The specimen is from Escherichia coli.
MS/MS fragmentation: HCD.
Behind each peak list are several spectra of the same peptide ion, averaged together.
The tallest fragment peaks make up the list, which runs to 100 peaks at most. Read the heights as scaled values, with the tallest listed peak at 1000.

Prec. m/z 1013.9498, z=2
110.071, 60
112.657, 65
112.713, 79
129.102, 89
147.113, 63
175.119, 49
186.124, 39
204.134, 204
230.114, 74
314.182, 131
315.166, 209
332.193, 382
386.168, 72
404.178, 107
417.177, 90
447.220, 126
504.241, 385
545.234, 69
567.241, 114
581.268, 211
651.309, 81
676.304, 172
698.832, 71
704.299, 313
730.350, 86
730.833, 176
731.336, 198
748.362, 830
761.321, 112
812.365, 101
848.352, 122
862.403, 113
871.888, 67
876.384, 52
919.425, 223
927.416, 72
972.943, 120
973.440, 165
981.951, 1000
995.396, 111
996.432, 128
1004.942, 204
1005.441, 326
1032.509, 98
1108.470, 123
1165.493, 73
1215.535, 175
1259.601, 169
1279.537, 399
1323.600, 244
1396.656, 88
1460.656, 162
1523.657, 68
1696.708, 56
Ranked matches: {"SSTQYHGSM[Oxidation]LGNPFGDQGK": "99%"}
PTMs: oxidation on M9
Formula: C85H127N25O31S
Theoretical neutral mass: 2025.8851 Da
Explained intensity: 91%
Bond coverage: 15 of 18
Order taken from the database: S1-Q4
Annotation: immonium H (110.071), y1-H2O (129.102), y1 (147.113), y2-H2O (186.124), y2 (204.134), int. TQ (230.114), y3-H2O (314.182), y3-NH3 (315.166), y3 (332.193), b4-H2O (386.168), b4 (404.178), int. PFGD (417.177), y4 (447.220), y5 (504.241), int. PFGDQ (545.234), b5 (567.241), y11-H2O²⁺ (581.268), y6 (651.309), a6 (676.304), y14-CH4SO²⁺ (698.832), b6 (704.299), y7-H2O (730.350), y14²⁺ (730.833), y7-NH3 (731.336), y7 (748.362), b7 (761.321), y15²⁺ (812.365), b8 (848.352), y8 (862.403), y9 (919.425), precursor-CH4SO²⁺ (981.951), b9 (995.396), precursor-H2O²⁺ (1004.942), precursor-NH3²⁺ (1005.441), y10 (1032.509), b10 (1108.470), b11 (1165.493), b12-CH4SO (1215.535), y13-CH4SO (1259.601), b12 (1279.537), y13 (1323.600), y14-CH4SO (1396.656), y14 (1460.656), b14 (1523.657)